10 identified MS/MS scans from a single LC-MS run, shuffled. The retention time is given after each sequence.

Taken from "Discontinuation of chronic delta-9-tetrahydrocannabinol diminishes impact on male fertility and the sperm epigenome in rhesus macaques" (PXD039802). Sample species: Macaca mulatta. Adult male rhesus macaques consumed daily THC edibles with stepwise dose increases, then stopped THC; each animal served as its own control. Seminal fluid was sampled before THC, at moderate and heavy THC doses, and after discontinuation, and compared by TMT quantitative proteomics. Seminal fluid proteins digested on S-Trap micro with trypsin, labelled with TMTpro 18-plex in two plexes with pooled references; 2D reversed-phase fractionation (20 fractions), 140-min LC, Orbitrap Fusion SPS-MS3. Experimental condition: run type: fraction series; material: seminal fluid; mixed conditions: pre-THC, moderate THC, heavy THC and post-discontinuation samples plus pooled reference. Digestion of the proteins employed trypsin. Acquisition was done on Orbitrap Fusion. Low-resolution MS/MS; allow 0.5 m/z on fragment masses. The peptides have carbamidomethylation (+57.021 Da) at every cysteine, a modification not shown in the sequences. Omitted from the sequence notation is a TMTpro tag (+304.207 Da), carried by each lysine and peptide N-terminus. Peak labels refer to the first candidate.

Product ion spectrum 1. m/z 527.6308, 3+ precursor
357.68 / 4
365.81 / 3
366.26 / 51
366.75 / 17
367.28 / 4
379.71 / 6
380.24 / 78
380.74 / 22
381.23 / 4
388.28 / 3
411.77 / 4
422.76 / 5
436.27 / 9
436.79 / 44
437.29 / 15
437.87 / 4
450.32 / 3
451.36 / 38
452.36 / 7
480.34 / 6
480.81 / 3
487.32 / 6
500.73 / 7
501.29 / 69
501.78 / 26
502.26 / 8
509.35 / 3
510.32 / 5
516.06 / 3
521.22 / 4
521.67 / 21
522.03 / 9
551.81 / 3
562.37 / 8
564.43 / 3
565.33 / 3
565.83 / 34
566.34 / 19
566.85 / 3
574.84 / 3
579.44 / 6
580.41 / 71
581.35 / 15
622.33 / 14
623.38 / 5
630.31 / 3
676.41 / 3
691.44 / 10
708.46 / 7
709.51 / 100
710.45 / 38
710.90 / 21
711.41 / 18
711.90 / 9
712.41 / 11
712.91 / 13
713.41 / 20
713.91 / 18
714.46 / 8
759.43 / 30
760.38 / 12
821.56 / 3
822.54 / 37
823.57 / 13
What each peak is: 451.36 y1; 580.41 y2; 709.51 y3; 822.54 y4; 411.77 y4++; 480.34 y5++; 436.27 b1; 622.33 b2; 759.43 b3; 380.24 b3++; 436.79 b4++; 501.29 b5++; 565.83 b6++; 562.37 y2-H2O; 691.44 y3-H2O; 521.67 prec-H2O+++; 452.36 y1 isotope; 581.35 y2 isotope; 623.38 b2 isotope; 710.45 y3 isotope; 760.38 b3 isotope; 823.57 y4 isotope
Leading candidate: MWHLEEK
Est. probability: 0.99
Retention time: 66.6 min

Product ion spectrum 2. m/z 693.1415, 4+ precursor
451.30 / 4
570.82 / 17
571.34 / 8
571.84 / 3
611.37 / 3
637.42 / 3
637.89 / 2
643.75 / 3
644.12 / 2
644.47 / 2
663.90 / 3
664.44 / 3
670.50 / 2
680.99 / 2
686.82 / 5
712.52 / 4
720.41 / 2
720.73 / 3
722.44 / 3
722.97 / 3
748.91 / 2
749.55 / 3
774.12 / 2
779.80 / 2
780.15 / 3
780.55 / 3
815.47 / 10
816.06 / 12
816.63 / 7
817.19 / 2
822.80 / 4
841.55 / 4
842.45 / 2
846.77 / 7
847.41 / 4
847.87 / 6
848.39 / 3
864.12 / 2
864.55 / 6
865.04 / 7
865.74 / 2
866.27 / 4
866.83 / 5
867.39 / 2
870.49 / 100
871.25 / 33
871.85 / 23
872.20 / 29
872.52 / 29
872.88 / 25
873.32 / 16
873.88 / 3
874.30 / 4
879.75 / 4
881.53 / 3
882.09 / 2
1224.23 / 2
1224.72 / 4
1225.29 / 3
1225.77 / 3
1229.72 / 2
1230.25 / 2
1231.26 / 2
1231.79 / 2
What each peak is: 451.30 y1; 611.37 y2; 712.52 y3; 841.55 y4; 722.44 y7++; 815.47 y9++; 872.88 y10++; 570.82 b4++; 663.90 b6++; 748.91 b8++; 842.45 y4 isotope
Leading candidate: QCKDGEAVKETCK
Est. probability: 0.99
Retention time: 45.4 min

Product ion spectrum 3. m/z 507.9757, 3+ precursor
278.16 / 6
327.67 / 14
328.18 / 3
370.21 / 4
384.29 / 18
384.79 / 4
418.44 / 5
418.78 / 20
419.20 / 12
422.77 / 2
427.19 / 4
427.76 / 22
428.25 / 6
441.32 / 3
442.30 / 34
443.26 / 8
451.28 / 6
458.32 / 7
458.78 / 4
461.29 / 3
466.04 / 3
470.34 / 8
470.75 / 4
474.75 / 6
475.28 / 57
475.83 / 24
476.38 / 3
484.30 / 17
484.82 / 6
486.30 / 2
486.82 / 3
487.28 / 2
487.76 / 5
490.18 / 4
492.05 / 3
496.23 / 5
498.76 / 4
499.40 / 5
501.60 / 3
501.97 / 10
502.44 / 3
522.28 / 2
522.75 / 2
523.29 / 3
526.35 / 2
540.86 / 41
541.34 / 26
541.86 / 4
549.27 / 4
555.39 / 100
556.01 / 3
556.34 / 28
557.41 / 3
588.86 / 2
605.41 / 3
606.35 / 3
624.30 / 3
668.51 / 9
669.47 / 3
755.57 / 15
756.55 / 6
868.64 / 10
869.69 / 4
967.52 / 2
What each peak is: 458.32 y4; 555.39 y5; 668.51 y6; 755.57 y7; 868.64 y8; 540.86 y10++; 442.30 b1; 327.67 b3++; 427.76 b5++; 967.52 b6; 484.30 b6++; 441.32 y4-NH3; 418.78 b5-H2O++; 475.28 b6-H2O++; 384.29 y3-NH3 or b4++; 501.97 prec-H2O+++; 443.26 b1 isotope; 669.47 y6 isotope; 756.55 y7 isotope; 869.69 y8 isotope
Leading candidate: HPDLSIPGLLR
Est. probability: 0.99
Retention time: 79.5 min

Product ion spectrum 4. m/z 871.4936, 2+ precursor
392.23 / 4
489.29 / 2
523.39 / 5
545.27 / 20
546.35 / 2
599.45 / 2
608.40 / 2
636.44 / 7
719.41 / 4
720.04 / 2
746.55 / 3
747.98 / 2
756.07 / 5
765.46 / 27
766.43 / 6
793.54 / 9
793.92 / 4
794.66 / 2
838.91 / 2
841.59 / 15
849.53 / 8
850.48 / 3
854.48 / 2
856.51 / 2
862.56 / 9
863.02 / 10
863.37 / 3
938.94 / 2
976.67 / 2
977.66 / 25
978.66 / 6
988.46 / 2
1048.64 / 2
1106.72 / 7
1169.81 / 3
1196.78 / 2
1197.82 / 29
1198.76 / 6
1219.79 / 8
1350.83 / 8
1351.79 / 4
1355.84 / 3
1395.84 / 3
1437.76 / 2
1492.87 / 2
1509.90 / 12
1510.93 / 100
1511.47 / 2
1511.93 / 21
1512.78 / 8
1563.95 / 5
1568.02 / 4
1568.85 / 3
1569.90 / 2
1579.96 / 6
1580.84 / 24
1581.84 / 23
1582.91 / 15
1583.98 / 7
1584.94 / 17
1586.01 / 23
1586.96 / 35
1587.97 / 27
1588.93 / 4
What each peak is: 545.27 y5; 977.66 y6; 1106.72 y7; 1219.79 y8; 1350.83 y9; 392.23 b1; 523.39 b2; 636.44 b3; 765.46 b4; 1197.82 b5; 1395.84 b7; 1510.93 b8; 1568.02 b9; 1492.87 b8-H2O; 608.40 a3; 1169.81 a5; 862.56 prec-H2O++; 546.35 y5 isotope; 766.43 b4 isotope; 978.66 y6 isotope; 1198.76 b5 isotope; 1351.79 y9 isotope; 1568.85 b9 isotope
Leading candidate: SMLEKPTDGR
Est. probability: 0.99
Retention time: 51.5 min

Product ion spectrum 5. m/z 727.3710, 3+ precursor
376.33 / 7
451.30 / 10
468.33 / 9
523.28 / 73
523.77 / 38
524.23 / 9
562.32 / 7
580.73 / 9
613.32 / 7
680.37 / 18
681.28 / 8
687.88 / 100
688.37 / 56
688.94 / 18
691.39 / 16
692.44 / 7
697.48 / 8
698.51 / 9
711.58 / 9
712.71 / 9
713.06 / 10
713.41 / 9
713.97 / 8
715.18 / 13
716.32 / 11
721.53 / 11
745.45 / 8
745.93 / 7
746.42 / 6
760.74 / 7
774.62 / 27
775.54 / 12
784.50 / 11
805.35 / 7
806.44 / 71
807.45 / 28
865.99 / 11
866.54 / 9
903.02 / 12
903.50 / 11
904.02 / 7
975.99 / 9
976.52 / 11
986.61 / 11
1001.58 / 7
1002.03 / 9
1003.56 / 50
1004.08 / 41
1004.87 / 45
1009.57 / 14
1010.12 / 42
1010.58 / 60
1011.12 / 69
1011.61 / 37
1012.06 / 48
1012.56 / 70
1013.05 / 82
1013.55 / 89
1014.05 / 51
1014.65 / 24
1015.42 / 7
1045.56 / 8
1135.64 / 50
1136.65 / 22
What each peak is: 613.32 y4; 1045.56 y5; 523.28 y5++; 580.73 y6++; 687.88 y8++; 745.45 y9++; 903.02 y11++; 376.33 b1; 562.32 b2; 691.39 b3; 806.44 b4; 1135.64 b7; 784.50 b8++; 865.99 b9++; 1003.56 b11++; 721.53 prec-H2O+++; 692.44 b3 isotope; 807.45 b4 isotope; 1136.65 b7 isotope
Leading candidate: AWEDTLDKYCDR
Est. probability: 0.99
Retention time: 76.4 min

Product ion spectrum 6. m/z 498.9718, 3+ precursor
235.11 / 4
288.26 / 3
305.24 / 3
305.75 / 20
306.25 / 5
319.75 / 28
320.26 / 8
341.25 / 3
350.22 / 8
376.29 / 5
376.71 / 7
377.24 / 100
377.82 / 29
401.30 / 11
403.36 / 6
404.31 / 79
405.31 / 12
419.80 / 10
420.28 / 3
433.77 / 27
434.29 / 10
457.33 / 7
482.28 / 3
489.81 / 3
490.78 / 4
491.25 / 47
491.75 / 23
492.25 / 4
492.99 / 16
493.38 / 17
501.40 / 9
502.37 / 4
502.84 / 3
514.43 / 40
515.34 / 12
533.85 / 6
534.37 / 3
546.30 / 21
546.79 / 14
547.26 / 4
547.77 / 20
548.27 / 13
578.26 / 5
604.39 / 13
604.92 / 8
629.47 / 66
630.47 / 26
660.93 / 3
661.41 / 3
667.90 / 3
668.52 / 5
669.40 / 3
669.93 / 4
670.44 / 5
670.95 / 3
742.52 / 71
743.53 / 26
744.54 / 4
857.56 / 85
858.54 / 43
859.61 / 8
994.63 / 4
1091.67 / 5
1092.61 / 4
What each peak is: 288.26 y2; 401.30 y3; 514.43 y4; 629.47 y5; 742.52 y6; 857.56 y7; 994.63 y8; 1091.67 y9; 546.30 y9++; 404.31 b1; 501.40 b2; 319.75 b3++; 377.24 b4++; 433.77 b5++; 491.25 b6++; 547.77 b7++; 604.39 b8++; 660.93 b9++; 306.25 y5-H2O++; 482.28 b6-H2O++; 376.29 a1; 493.38 prec-H2O+++; 405.31 b1 isotope; 502.37 b2 isotope; 515.34 y4 isotope; 630.47 y5 isotope; 743.53 y6 isotope; 858.54 y7 isotope; 1092.61 y9 isotope
Leading candidate: VPHDLDILLR
Est. probability: 0.99
Retention time: 84.5 min

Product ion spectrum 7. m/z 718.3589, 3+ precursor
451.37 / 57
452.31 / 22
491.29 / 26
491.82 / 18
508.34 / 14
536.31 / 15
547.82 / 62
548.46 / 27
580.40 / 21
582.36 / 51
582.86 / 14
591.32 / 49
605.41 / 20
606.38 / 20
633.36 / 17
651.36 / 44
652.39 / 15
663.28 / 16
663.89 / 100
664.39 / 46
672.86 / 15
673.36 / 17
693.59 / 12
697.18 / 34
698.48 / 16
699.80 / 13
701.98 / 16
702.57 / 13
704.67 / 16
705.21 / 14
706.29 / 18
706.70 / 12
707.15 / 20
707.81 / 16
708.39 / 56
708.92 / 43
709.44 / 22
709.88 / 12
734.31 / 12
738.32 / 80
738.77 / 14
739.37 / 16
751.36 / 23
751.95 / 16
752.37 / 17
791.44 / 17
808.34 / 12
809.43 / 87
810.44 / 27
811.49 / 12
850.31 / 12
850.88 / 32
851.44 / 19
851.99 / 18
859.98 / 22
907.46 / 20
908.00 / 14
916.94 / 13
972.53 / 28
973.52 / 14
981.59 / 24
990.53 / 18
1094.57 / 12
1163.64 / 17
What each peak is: 536.31 y4; 651.36 y5; 738.32 y6; 809.43 y7; 972.53 y8; 606.38 b3; 981.59 b6; 1094.57 b7; 591.32 b8++; 672.86 b9++; 708.39 b10++; 751.95 b11++; 633.36 y5-H2O; 791.44 y7-H2O; 1163.64 b8-H2O; 582.36 b8-H2O++; 663.89 b9-H2O++; 850.88 b13-H2O++; 652.39 y5 isotope; 810.44 y7 isotope; 973.52 y8 isotope
Leading candidate: LGMM(+15.99)IDLSYASDTLM(+15.99)R
Est. probability: 0.85
Not ruled out: LGM(+15.99)MIDLSYASDTLM(+15.99)R 0.15
The site of the modification is ambiguous.
Retention time: 100.1 min

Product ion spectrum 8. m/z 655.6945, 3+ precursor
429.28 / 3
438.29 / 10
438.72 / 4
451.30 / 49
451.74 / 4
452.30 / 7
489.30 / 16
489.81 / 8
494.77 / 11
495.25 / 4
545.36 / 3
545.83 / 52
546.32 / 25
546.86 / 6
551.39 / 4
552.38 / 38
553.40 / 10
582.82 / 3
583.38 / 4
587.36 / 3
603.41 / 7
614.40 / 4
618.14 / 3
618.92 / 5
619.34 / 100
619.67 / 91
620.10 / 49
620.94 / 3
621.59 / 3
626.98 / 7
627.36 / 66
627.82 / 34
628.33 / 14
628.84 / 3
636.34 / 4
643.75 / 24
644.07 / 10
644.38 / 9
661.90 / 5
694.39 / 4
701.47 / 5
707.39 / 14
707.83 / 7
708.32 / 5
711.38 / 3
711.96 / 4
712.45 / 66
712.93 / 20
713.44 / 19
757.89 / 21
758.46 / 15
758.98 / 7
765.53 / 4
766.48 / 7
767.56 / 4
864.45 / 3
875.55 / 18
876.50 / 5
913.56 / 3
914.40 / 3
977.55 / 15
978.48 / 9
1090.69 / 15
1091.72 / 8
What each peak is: 451.30 y1; 552.38 y2; 712.45 y3; 875.55 y4; 438.29 y4++; 494.77 y5++; 551.39 y6++; 765.53 y10++; 636.34 b3; 864.45 b5; 977.55 b6; 1090.69 b7; 545.83 b7++; 627.36 b8++; 707.39 b9++; 757.89 b10++; 694.39 y3-H2O; 489.30 b6++ or b2-H2O; 553.40 y2 isotope; 876.50 y4 isotope; 978.48 b6 isotope; 1091.72 b7 isotope
Leading candidate: MAEDLILYCTK
Est. probability: 0.99
Retention time: 95.0 min

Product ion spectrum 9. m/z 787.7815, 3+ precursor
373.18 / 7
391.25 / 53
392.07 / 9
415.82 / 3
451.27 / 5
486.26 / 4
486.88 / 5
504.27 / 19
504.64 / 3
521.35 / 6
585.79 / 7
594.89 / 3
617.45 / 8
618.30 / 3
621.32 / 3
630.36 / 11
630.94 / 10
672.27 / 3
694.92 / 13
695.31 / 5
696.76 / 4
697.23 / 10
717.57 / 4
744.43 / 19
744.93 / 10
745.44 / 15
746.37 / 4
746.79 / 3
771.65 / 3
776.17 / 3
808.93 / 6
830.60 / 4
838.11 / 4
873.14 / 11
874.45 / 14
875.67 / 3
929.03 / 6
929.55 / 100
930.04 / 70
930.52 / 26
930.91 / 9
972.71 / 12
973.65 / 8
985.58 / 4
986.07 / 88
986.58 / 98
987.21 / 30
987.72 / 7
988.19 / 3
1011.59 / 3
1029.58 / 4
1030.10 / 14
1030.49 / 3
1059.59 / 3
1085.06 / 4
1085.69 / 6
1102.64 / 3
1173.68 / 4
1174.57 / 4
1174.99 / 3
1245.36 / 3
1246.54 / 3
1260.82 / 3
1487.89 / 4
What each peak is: 391.25 y3; 504.27 y4; 617.45 y5; 745.44 y6; 874.45 y7; 1102.64 y9; 1173.68 y10; 717.57 b4; 830.60 b5; 1059.59 b8; 594.89 b9++; 630.36 b10++; 694.92 b11++; 1487.89 b12; 744.43 b12++; 808.93 b13++; 873.14 b14++; 929.55 b15++; 986.07 b16++; 1029.58 b17++; 486.26 y4-H2O; 972.71 b7 or y18++; 392.07 y3 isotope; 618.30 y5 isotope; 746.37 y6 isotope
Leading candidate: IVSLLAASEAEVEQLLSER
Est. probability: 0.99
Retention time: 118.9 min

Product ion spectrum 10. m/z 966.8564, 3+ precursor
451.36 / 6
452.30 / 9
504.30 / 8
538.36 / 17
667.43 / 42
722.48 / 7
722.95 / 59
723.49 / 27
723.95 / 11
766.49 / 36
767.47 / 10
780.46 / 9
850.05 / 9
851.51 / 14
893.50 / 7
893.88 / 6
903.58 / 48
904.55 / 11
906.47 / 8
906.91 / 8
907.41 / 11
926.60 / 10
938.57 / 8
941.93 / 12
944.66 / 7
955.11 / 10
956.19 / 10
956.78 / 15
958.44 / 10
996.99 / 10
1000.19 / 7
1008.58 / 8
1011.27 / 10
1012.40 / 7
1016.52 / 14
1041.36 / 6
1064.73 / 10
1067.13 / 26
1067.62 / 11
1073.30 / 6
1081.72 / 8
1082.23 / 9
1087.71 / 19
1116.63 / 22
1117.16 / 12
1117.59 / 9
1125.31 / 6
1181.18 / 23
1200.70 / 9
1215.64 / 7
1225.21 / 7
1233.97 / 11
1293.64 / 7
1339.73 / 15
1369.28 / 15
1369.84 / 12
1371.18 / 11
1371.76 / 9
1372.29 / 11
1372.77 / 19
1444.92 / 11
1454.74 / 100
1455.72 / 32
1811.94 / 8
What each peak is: 451.36 y1; 538.36 y2; 667.43 y3; 766.49 y4; 903.58 y5; 452.30 y5++; 1016.52 y6; 1087.71 y7; 1200.70 y8; 1444.92 y10; 722.95 y10++; 780.46 y11++; 504.30 b2; 851.51 b5; 938.57 b6; 1339.73 b10; 1454.74 b11; 850.05 b13++; 1811.94 b14; 906.91 b14++; 941.93 b15++; 1067.13 b17++; 1116.63 b18++; 1181.18 b19++; 1215.64 b20-H2O++; 767.47 y4 isotope; 904.55 y5 isotope; 1455.72 b11 isotope
Leading candidate: AQFSISNSAEDPFIAIHVESK
Est. probability: 0.99
Retention time: 96.2 min